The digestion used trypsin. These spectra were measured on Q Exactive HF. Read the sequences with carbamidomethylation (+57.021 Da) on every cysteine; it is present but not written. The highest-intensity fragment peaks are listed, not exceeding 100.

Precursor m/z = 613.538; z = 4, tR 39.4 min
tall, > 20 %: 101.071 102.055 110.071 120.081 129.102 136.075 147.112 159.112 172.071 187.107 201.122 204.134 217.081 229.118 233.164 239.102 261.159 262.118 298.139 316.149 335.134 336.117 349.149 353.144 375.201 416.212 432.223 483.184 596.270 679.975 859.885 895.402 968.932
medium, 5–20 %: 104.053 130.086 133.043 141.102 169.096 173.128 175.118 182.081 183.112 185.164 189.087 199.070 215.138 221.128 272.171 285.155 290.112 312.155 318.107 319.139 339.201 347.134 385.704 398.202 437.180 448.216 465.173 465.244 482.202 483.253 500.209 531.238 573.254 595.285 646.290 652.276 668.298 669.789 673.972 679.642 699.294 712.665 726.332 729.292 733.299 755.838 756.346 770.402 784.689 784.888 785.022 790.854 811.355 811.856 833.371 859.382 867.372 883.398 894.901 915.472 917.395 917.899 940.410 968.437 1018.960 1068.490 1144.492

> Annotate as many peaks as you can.
- 101.07: imm(Q)
- 102.06: imm(E)
- 110.07: imm(H)
- 120.08: imm(F)
- 129.10: y1-H2O
- 130.09: y1-NH3
- 147.11: y1
- 159.11: a2
- 169.10: b2-H2O
- 187.11: b2
- 204.13: y2
- 262.12: internal GFG
- 298.14: b3-H2O
- 316.15: b3
- 349.15: internal GFGS
- 398.20: y4-H2O
- 416.21: y4
- 465.17: internal HDPD
- 531.24: y5
- 573.25: y16+++
- 595.29: b17+++
- 668.30: y6
- 669.79: y13++
- 679.64: y19+++
- 679.98: y19+++ isotope
- 712.67: y20+++
- 726.33: y14++
- 784.69: y22+++
- 785.02: y22+++ isotope
- 790.85: y15++
- 859.38: y16++
- 859.89: y16++ isotope
- 894.90: y17++
- 895.40: y17++ isotope
- 940.41: y9
- 968.44: y18++
- 968.93: y18++ isotope
- 1018.96: y19++
- 1068.49: y20++
- 1144.49: y11

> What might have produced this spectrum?
1) VSEVTFAHELGHGFGSQHDPDGK, 0.99

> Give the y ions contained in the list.
y1, y2, y4, y5, y6, y9, y11, y13, y14, y15, y16, y17, y18, y19, y20 and y22.